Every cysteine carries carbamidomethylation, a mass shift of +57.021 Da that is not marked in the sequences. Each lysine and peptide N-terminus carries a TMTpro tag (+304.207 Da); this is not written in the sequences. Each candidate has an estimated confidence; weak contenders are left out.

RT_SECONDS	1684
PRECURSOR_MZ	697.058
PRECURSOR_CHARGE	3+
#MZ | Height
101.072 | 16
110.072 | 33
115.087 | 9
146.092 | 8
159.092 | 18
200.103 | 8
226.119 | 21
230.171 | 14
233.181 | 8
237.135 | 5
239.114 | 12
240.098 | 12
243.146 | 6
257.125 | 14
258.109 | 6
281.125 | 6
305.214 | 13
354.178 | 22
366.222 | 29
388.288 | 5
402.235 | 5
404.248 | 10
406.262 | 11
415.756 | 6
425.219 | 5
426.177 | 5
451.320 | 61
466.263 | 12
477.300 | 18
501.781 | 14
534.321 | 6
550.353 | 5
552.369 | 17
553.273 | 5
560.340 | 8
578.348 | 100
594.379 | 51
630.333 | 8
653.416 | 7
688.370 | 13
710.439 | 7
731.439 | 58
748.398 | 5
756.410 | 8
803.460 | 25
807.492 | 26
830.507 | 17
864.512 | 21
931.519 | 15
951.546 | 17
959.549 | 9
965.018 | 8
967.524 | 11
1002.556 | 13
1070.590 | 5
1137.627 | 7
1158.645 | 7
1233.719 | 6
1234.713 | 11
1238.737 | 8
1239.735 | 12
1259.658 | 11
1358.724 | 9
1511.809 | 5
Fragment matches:
101.072  imm. Q
110.072  imm. H
200.103  internal-QA
226.119  internal-PQ
237.135  internal-VH
240.098  internal-QE-H2O
257.125  internal-QQ
258.109  internal-QE
281.125  internal-HE[Methyl]
305.214  intact tag
354.178  internal-PQQ
366.222  y3++
406.262  b1
415.756  y4++
451.320  y1
477.300  b2
550.353  a3
553.273  internal-PQQAQ
560.340  b3-H2O
578.348  b3
594.379  y2
731.439  y3
748.398  b11++
756.410  y10++
803.460  b5
830.507  y4
931.519  b6
959.549  y5
1002.556  b7
1070.590  y6-NH3
1158.645  y7
1259.658  b9
1358.724  b10
1511.809  y10
Candidate: TATPQQAQEVHE[Methyl]K
Confidence: 90%
Elemental formula: C78[13C]14H151N21[15N]4O29 | Explained intensity: 67% | Bond coverage: 11 of 12 | Neutral mass: 2088.152 Da | Order not shown by the fragments: P4-Q5

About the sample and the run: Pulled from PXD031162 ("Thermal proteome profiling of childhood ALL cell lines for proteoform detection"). In terms of species, the sample is from Homo sapiens. Conditions of this sample: material: cells; health: childhood B cell precursor acute lymphoblastic leukemia; extract: soluble protein after heat treatment; fraction: 55. The protease used was trypsin. The instrument in this experiment was Q Exactive HF; ions were fragmented by HCD.